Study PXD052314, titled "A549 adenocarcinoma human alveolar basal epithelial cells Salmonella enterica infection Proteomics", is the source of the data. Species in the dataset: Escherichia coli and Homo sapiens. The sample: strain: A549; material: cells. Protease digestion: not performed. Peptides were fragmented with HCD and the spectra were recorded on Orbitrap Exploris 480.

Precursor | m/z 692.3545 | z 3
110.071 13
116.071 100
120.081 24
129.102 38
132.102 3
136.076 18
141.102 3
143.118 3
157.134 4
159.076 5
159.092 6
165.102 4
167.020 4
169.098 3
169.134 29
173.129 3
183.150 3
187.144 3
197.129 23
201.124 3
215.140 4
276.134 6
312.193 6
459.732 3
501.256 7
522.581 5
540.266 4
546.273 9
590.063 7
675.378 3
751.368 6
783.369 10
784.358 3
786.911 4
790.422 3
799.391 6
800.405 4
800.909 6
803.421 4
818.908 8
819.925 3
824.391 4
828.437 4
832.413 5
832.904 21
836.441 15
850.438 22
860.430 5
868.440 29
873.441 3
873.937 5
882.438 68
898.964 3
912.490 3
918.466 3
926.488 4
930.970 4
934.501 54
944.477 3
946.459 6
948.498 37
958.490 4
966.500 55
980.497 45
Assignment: TGWRPGSGFTNTM(+15.99)RVVPVP (prob. 99%)
Modified residues: oxidation on M13
Formula: C92H143N27O26S
Monoisotopic mass: 2074.0418 Da
Precursor mass error: -0.1 ppm
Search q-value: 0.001
Organism: Homo sapiens
Observed mass: 2074.042 Da
Order not fixed by the main ion series: T1-G2, W3-R4, P5-G8, T10-R14
Identified fragments: 116.071 [y1] | 215.140 [y2] | 312.193 [y3] | 159.076 [b2] | 501.256 [b4] | 799.391 [b8] | 946.459 [b9] | 783.369 [b14++] | 832.904 [b15++] | 882.438 [b16++] | 930.970 [b17++] | 980.497 [b18++] | 197.129 [y2-H2O] | 824.391 [b15-NH3++] | 873.441 [b16-H2O++] | 918.466 [a9] | 120.081 [F immonium] | 159.092 [W immonium] | 873.937 [b16-H2O++ isotope]